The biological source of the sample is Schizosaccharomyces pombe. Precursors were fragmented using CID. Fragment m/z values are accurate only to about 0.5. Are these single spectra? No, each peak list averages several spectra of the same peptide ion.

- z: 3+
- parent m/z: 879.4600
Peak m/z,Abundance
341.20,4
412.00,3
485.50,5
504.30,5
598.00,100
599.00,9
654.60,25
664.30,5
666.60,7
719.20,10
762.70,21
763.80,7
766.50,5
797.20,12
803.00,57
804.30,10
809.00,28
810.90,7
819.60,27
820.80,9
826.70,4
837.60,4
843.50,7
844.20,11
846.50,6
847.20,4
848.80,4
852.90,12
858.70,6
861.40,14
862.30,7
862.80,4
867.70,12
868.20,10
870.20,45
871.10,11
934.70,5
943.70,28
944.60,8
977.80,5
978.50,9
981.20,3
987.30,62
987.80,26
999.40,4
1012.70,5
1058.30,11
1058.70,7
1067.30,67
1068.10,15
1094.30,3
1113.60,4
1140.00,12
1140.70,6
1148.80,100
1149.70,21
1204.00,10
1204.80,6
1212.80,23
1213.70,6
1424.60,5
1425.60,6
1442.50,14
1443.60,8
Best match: VLQYC(+57.02)SFTNSELPGAFRPIIAPR, 99%
Mods: carbamidomethylation on C5
Chemical formula: C120H186N32O33S
Monoisotopic mass: 2635.3581 Da
Cleavages seen: 14 of 22
Protein: Elongation factor 1-gamma (tef3, P40921)
Position in protein: 93-115
Taxon: Schizosaccharomyces pombe
Order not shown by the fragments: V1-L2, P13-A15, P18-R23
Matched peaks:
  341.20 b3
  412.00 y7++
  485.50 y8++
  504.30 b4
  598.00 y11++
  654.60 y12++
  664.30 b5
  666.60 y6
  719.20 y13++
  762.70 y14++
  803.00 y21-H2O+++
  809.00 y21+++
  819.60 y15++
  870.20 y16++
  934.70 y17-H2O++
  943.70 y17++
  978.50 y18-NH3++ or y18-H2O++
  987.30 y18++
  999.40 b8
  1058.30 y19-H2O++
  1067.30 y19++
  1113.60 b9
  1148.80 y20++
  1212.80 y21++
  1424.60 b12-H2O
  1425.60 b12-NH3
  1442.50 b12
  1443.60 b12 isotope